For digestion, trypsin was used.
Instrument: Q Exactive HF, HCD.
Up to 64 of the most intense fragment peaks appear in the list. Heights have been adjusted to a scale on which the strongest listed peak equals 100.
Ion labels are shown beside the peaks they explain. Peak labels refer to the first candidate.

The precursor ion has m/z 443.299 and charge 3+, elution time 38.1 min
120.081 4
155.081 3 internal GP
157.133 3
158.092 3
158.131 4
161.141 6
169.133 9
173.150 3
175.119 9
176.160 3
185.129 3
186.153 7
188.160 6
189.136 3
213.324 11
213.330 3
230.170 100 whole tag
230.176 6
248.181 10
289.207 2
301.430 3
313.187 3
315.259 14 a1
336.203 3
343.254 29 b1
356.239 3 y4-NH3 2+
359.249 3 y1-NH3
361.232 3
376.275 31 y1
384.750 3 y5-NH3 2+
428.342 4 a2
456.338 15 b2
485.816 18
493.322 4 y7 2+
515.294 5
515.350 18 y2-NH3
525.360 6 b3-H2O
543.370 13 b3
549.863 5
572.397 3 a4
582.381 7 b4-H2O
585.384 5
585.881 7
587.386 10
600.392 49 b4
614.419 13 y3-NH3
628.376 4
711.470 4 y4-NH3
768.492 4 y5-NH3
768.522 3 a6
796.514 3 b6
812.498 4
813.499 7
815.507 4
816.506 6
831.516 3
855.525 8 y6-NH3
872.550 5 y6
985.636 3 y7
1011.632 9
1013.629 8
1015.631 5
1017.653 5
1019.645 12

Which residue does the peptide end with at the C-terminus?
Lysine, written K.

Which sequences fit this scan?
(tmt)-LISGPVRK(tmt) (near certain, 99%)

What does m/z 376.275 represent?
The ion at m/z 376.275 is y1, corresponding to the last residue (K), charge 1+.

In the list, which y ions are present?
y1, y6 and y7.